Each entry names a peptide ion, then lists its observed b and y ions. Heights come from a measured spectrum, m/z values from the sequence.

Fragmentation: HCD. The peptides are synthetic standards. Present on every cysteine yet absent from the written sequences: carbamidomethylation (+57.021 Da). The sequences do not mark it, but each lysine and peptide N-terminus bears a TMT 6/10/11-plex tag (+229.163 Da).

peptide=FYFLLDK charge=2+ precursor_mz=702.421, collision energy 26
376.276: 100 y_1; 377.239: 36 b_1; 491.303: 21 y_2; 540.302: 26 b_2; 604.387: 24 y_3
687.370: 25 b_3; 717.471: 22 y_4; 800.454: 22 b_4; 864.539: 26 y_5; 913.539: 19 b_5
1027.603: 37 y_6; 1028.565: 80 b_6

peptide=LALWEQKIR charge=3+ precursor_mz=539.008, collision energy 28
175.119: 53 y_1; 343.254: 12 b_1; 387.263: 100 y_4(2+); 414.291: 8 b_2; 527.375: 28 b_3
544.824: 10 y_6(2+); 601.366: 10 y_7(2+); 636.885: 29 y_8(2+); 664.411: 48 b_7(2+); 713.455: 14 b_4
720.953: 90 b_8(2+); 842.497: 26 b_5

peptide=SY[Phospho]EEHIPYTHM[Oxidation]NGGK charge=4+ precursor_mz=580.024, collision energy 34
376.202: 4 y_5(2+); 376.276: 5 y_1; 417.211: 2 y_9(3+); 433.297: 6 y_2; 444.732: 9 y_6(2+)
478.192: 100 b_5(2+); 490.319: 17 y_3; 495.255: 8 y_7(2+); 522.899: 5 b_10(3+); 534.734: 21 b_6(2+)
543.607: 1 y_12(3+); 571.911: 5 b_11(3+); 576.787: 4 y_8(2+); 583.260: 1 b_7(2+); 604.362: 21 y_4
609.925: 2 b_12(3+); 625.313: 67 y_9(2+); 628.932: 1 b_13(3+); 664.792: 2 b_8(2+); 681.856: 6 y_10(2+)
689.274: 5 b_3; 715.316: 3 b_9(2+); 751.397: 4 y_5; 783.845: 1 b_10(2+); 818.317: 17 b_4
955.376: 8 b_5; 1068.460: 3 b_6

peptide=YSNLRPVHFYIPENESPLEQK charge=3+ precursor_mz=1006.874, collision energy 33
376.276: 43 y_1; 393.234: 5 b_1; 422.260: 5 y_5(2+); 504.334: 24 y_2; 598.841: 19 b_8(2+)
633.377: 14 y_3; 672.375: 38 b_9(2+); 700.367: 14 y_10(2+); 753.906: 100 b_10(2+); 810.448: 76 b_11(2+)
843.514: 43 y_5; 923.496: 10 b_13(2+); 930.546: 19 y_6; 980.518: 10 b_14(2+); 1045.039: 10 b_15(2+)
1059.588: 10 y_7; 1088.555: 10 b_16(2+); 1173.631: 10 y_8; 1399.727: 33 y_10; 1619.890: 5 b_11

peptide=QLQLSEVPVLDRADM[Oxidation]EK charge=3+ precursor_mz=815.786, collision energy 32
358.229: 67 b_1; 376.276: 44 y_1; 471.313: 33 b_2; 497.763: 44 y_6(2+); 505.318: 11 y_2
599.371: 44 b_3; 652.354: 33 y_3; 709.879: 22 y_10(2+); 712.456: 22 b_4; 759.413: 33 y_11(2+)
799.488: 11 b_5; 804.470: 22 b_12(2+); 867.451: 22 y_13(2+); 897.502: 100 b_14(2+); 923.993: 22 y_14(2+)
928.530: 56 b_6; 988.022: 22 y_15(2+); 1027.599: 44 b_7; 1035.541: 11 b_16(2+); 1044.564: 33 y_16(2+)
1451.831: 11 b_11